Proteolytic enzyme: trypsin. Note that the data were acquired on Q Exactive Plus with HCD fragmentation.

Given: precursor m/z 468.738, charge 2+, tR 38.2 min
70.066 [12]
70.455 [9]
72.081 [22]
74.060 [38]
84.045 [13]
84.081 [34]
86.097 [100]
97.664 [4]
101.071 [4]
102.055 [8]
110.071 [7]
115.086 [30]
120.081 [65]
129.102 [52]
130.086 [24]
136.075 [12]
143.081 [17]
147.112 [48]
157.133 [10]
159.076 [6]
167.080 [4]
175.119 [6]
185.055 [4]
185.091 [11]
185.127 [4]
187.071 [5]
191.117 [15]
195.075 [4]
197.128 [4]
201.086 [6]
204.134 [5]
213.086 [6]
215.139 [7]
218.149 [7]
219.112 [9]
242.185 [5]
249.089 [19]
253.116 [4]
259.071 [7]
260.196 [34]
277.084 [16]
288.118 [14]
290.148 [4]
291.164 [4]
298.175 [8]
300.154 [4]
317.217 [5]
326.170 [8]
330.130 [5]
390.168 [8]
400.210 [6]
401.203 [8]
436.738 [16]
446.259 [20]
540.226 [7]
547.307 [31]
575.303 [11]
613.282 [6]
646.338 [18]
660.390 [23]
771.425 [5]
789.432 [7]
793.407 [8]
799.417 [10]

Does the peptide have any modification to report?
Yes, the following: oxidation on M1.

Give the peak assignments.
147.112: y1, 260.196: y2, 446.259: y4, 547.307: y5, 660.390: y6, 789.432: y7, 277.084: b2, 390.168: b3, 129.102: y1-H2O, 130.086: y1-NH3, 242.185: y2-H2O, 771.425: y7-H2O, 213.086: b2-CH4SO, 259.071: b2-H2O, 326.170: b3-CH4SO, 613.282: b6-CH4SO, 249.089: a2, 436.738: prec-CH4SO^2, 288.118: int(TGE), 300.154: int(GEL), 401.203: int(ELTG), 74.060: T immonium, 84.045: E-H2O immonium, 84.081: K-NH3 immonium, 86.097: L/I immonium, 102.055: E immonium

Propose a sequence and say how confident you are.
M[Oxidation]ELTGELK
Conf.: 0.99

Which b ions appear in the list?
b2 and b3.

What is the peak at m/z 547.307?
m/z 547.307: y5, the last 5 residues (TGELK), charge 1+.

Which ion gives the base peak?
Peak at m/z 86.097, assigned L/I immonium: the immonium ion of leucine or isoleucine.

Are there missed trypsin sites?
No missed cleavages.